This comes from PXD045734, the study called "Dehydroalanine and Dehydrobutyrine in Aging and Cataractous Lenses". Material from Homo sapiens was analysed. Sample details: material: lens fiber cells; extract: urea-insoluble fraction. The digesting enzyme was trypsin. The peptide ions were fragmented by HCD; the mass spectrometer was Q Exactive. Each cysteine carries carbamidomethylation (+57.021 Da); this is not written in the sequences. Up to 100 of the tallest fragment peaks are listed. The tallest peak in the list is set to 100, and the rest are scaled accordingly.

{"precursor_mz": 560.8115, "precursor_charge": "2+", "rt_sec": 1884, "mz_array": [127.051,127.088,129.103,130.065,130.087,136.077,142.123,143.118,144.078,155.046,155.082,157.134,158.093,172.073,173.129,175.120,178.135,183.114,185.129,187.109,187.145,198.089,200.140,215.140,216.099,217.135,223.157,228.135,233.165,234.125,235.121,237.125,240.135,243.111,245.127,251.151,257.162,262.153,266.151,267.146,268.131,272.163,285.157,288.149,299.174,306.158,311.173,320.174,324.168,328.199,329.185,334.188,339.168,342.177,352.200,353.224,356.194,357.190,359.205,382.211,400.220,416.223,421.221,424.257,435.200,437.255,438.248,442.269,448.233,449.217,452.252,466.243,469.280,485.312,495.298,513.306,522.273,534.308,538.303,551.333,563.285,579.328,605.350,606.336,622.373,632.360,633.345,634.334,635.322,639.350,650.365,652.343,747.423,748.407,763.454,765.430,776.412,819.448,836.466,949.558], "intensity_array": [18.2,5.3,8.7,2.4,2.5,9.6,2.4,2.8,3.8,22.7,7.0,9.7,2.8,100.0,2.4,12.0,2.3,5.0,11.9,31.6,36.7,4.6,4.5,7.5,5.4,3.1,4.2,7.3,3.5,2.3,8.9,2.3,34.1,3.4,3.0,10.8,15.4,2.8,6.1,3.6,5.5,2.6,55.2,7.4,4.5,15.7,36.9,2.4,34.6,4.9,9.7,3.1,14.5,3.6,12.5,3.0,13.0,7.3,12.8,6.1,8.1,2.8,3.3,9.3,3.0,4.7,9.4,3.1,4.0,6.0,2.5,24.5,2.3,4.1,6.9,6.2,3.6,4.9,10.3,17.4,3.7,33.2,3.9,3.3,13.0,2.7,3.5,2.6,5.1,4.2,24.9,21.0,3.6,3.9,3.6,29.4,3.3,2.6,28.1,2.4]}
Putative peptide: GNLALNTLHPA (confidence 0.99)
Mods: none
Precursor mass error: +4.3 ppm
Share of listed intensity explained: 64%
Organism: Homo sapiens
Measured neutral mass: 1119.608 Da
Specificity: one end was not made by the enzyme
Ion assignments: 172.073 (b2+), 285.157 (b3+), 311.173 (internal-LNT-H2O), 187.145 (internal-TL-CO), 324.168 (y3+), 187.109 (y2+), 765.430 (y7+), 836.466 (y8+), 466.243 (internal-NTLH), 155.046 (b2-NH3+), 652.343 (y6+), 306.158 (y3-H2O+), 257.162 (a3+), 339.168 (b4-NH3+), 356.194 (b4+), 352.200 (internal-TLH), 185.129 (internal-LA), 251.151 (internal-LH), 538.303 (y5+), 329.185 (internal-LNT), 157.134 (internal-LA-CO), 235.121 (internal-HP), 400.220 (internal-ALNT), 215.140 (internal-TL), 228.135 (internal-NL), 268.131 (b3-NH3+), 216.099 (internal-NT), 635.322 (y6-NH3+), 328.199 (a4+), 437.255 (y4+), 198.089 (internal-NT-H2O), 299.174 (internal-NLA), 200.140 (internal-NL-CO), 223.157 (internal-LH-CO), 748.407 (y7-NH3+), 144.078 (a2+), 267.146 (b3-H2O+), 747.423 (y7-H2O+), 334.188 (internal-TLH-H2O), 442.269 (internal-LNTL), 634.334 (y6-H2O+), 819.448 (y8-NH3+), 452.252 (b5-NH3+), 949.558 (y9+), 469.280 (b5+)